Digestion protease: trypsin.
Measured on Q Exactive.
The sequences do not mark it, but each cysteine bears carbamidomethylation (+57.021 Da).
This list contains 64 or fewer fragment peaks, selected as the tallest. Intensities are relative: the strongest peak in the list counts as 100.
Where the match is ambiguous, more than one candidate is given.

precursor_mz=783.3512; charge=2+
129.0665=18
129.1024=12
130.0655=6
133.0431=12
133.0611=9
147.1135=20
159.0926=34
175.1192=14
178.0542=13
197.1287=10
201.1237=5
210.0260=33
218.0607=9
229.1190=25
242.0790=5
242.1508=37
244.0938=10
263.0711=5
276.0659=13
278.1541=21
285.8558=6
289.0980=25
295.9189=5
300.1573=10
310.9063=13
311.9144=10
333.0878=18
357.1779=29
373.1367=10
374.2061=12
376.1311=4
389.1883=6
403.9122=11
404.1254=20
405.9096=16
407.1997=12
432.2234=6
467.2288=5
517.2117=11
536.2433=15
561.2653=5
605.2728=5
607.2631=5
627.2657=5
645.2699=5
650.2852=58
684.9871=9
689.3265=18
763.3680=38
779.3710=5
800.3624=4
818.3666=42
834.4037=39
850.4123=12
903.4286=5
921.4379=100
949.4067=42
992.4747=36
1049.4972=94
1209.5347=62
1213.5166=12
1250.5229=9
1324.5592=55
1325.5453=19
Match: GALDCGASAINEEMK
Estimated confidence: 99%
PTMs: only the fixed ones | Mass error: +1.1 ppm | Backbone bonds with an ion: 13 of 14 | Measured neutral mass: 1564.688 Da
Peak labels:
ion	m/z
b2	129.0665
y1-18	129.1024
Imm-C(cam)	133.0431
y1	147.1135
int(LD-28)	201.1237
int(CG)	218.0607
int(LD)	229.1190
b3	242.1508
int(NE)	244.0938
int(DC)	276.0659
y2	278.1541
int(CGA)	289.0980
int(DCG)	333.0878
b4	357.1779
int(NEE)	373.1367
int(CGAS)	376.1311
y3-18	389.1883
int(DCGA)	404.1254
y3	407.1997
b5	517.2117
y4	536.2433
y11^2	605.2728
b7-18	627.2657
b7	645.2699
y5	650.2852
y6	763.3680
y7	834.4037
y8-18	903.4286
y8	921.4379
y9	992.4747
y10	1049.4972
y11	1209.5347
y12	1324.5592
Probably mixed in: IGEVHDGAATM[+15.9949]DWMEQEQER, charge 3, m/z 783.33; its peaks: y1 175.1192, b3 300.1573, y3 432.2234, y4 561.2653, y5 689.3265, b8 779.3710, y6 818.3666, b9 850.4123, y7 949.4067, b12 1213.5166, y9 1250.5229